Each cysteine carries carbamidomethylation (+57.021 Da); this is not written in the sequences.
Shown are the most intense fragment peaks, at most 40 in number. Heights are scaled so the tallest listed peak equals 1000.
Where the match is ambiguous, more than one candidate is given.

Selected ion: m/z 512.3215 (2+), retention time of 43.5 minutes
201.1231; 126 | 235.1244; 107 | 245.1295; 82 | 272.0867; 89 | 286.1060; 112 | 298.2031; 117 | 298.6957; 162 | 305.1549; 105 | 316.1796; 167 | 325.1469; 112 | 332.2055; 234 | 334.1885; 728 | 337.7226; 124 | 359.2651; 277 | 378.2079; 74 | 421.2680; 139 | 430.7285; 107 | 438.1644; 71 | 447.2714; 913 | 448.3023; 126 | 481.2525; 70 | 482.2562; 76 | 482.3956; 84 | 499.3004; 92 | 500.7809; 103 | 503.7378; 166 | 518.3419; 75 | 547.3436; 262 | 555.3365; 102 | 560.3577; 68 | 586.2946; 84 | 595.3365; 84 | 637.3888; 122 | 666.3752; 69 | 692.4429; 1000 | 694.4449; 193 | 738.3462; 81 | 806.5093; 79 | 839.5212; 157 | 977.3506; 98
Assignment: ALFPHVLVK
Certainty: firm
Lower-ranked matches: none
Modifications: none; Monoisotopic mass: 1022.6277 Da; Precursor mass error: +0.7 ppm; Share of listed intensity explained: 46%; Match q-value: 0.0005
Matched peaks:
201.1231; 126 "?" | 235.1244; 107 "?" | 245.1295; 82 "?" | 272.0867; 89 "?" | 286.1060; 112 "?" | 298.2031; 117 "y5++" | 298.6957; 162 "?" | 305.1549; 105 "?" | 316.1796; 167 "?" | 325.1469; 112 "?" | 332.2055; 234 "?" | 334.1885; 728 "int. PHV" | 337.7226; 124 "?" | 359.2651; 277 "y3" | 378.2079; 74 "?" | 421.2680; 139 "?" | 430.7285; 107 "?" | 438.1644; 71 "?" | 447.2714; 913 "int. PHVL" | 448.3023; 126 "?" | 481.2525; 70 "int. FPHV" | 482.2562; 76 "?" | 482.3956; 84 "?" | 499.3004; 92 "?" | 500.7809; 103 "?" | 503.7378; 166 "?" | 518.3419; 75 "?" | 547.3436; 262 "?" | 555.3365; 102 "?" | 560.3577; 68 "?" | 586.2946; 84 "?" | 595.3365; 84 "?" | 637.3888; 122 "?" | 666.3752; 69 "?" | 692.4429; 1000 "y6" | 694.4449; 193 "?" | 738.3462; 81 "?" | 806.5093; 79 "?" | 839.5212; 157 "y7" | 977.3506; 98 "?"

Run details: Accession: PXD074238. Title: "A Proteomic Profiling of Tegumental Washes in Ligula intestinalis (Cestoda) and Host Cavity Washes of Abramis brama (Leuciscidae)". Sample conditions: extract: PBS wash with protease inhibitors. Protein cleavage by trypsin. Spectra from timsTOF Pro.